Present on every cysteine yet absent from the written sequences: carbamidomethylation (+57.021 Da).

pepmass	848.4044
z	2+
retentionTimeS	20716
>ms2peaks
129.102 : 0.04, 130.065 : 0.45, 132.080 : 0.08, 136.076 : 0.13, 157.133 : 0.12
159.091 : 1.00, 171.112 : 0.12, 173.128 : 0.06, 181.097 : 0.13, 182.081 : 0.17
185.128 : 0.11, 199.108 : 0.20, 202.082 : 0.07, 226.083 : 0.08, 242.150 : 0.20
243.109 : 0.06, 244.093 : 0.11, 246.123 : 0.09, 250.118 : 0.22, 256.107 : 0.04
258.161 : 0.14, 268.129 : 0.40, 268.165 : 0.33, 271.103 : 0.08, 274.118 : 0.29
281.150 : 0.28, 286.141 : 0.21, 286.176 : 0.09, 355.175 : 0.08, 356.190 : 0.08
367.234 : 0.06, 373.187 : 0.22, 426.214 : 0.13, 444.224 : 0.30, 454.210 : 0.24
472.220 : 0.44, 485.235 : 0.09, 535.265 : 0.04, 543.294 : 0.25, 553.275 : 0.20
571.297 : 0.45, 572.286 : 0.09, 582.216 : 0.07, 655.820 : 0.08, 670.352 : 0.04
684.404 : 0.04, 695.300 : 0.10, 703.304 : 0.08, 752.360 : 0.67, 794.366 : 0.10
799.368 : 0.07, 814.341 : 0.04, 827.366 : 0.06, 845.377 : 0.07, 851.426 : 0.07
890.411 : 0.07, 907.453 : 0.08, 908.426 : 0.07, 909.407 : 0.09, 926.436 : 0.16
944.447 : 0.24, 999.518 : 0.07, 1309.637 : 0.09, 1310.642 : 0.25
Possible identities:
  LQNESSWVPTSWVY (confidence 99%)
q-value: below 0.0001 | Neutral mass: 1694.794 Da | Order not shown by the fragments: L1-Q2, S5-W7, P9-W12
Assigned peaks:
- 136.08: imm(Y)
- 159.09: imm(W)
- 182.08: y1
- 242.15: b2
- 268.13: internal PTS-H2O
- 281.15: y2
- 286.14: internal PTS
- 355.18: internal SWV-H2O
- 356.19: b3
- 373.19: internal SWV
- 472.22: internal PTSW
- 485.24: b4
- 752.36: y6
- 827.37: b7-H2O
- 845.38: b7
- 851.43: y7
- 926.44: b8-H2O
- 944.45: b8

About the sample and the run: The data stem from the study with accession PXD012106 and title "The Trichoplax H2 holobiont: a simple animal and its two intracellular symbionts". The material is from Trichoplax sp. H2. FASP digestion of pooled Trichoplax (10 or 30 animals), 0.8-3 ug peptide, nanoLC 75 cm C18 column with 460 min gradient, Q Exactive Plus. Proteolytic enzyme: trypsin. Acquired with HCD fragmentation.